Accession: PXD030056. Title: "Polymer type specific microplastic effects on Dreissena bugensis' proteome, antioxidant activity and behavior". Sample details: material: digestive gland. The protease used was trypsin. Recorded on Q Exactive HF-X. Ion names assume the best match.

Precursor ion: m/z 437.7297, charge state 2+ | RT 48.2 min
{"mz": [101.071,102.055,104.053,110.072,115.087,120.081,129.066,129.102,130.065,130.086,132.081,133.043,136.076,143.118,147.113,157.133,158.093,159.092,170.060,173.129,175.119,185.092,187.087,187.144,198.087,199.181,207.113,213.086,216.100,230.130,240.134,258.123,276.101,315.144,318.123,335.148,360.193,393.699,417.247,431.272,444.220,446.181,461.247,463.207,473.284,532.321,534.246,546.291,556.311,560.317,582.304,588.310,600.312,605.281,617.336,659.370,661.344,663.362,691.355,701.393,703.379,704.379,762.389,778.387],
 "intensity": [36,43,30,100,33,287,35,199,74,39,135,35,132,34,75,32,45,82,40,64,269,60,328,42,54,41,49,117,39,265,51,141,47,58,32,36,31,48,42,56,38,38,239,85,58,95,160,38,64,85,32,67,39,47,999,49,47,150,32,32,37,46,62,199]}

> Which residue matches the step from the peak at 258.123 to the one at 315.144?
For a gap of 57.021, the match is glycine (G), with residue mass 57.021.

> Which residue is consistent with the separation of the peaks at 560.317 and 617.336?
Delta = 57.019; match: glycine (G) (residue mass 57.021).

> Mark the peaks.
101.071,immonium Q
158.093,y_1-NH3
159.092,immonium W
175.119,y_1
230.130,a_2
258.123,b_2
315.144,b_3
360.193,y_3
393.699,y_7-NH3 2+
444.220,y_4-NH3
461.247,y_4
560.317,y_5
600.312,y_6-NH3
617.336,y_6

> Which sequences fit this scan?
AWGVTQGR
Posterior probability: 0.99
Probably mixed in: KQIADFAAQC(cam)R, charge 3, m/z 436.56; its peaks: y_2 335.148, y_3 463.207, y_4 534.246, b_5 556.311, y_5 605.281, b_6 703.379